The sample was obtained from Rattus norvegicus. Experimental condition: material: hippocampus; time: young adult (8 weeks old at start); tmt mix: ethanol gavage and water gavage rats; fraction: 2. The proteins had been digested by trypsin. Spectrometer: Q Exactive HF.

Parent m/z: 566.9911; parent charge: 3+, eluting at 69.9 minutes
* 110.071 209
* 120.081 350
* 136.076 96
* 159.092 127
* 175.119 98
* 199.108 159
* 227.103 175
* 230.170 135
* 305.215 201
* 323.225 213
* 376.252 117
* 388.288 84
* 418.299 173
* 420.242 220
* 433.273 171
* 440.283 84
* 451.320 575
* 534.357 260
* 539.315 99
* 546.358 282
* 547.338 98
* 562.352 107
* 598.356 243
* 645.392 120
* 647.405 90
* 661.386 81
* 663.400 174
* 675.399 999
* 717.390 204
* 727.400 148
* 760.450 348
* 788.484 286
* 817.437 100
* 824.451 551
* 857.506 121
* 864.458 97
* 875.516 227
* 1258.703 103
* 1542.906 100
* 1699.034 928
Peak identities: 199.108 int. PE-28; 227.103 int. PE; 305.215 cleaved tag; 376.252 b1; 433.273 b2; 451.320 y1; 534.357 y2-64; 546.358 b3; 598.356 y2; 647.405 a4; 663.400 y3-64; 675.399 b4; 727.400 y3; 760.450 y4-64; 788.484 b5; 824.451 y4; 857.506 b6-18; 875.516 b6
Leading candidate: [TMTpro]-AGLELSPEM[Oxidation]K[TMTpro] (99%)
Mods: a TMTpro tag on the N-terminus, oxidation on M9 and a TMTpro tag on K10; Calculated monoisotopic mass: 1697.9519 Da; Precursor mass error: -0.3 ppm; Share of listed intensity explained: 57%; Species: Rattus norvegicus; Neutral mass: 1697.951 Da